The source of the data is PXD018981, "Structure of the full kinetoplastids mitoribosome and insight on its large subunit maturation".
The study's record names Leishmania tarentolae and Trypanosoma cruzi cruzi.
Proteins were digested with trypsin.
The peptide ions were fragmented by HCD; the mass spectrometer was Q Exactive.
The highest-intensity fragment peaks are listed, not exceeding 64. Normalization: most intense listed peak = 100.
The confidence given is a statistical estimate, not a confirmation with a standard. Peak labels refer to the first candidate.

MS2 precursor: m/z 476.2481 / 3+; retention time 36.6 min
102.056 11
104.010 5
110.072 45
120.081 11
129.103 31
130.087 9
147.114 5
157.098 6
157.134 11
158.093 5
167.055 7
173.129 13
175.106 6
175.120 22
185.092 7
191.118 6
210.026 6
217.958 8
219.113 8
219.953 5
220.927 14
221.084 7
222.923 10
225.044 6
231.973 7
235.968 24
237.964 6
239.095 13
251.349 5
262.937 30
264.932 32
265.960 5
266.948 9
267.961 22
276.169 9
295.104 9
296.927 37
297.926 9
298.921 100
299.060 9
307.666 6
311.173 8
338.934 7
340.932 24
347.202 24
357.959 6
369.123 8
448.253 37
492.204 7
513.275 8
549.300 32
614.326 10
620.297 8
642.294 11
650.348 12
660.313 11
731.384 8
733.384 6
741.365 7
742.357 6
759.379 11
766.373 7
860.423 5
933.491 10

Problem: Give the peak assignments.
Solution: {"y1": 175.120, "y2": 276.169, "y3": 347.202, "y4": 448.253, "y5": 549.300, "y6": 650.348, "y9": 933.491, "y1-17": 158.093, "b7-18": 660.313, "b8-18": 759.379, "b9-18": 860.423, "a1": 102.056, "Imm-H": 110.072}

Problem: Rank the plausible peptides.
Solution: EGAVHPSVTTTATR (very strong, 99%)

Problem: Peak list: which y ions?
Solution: y1, y2, y3, y4, y5, y6 and y9.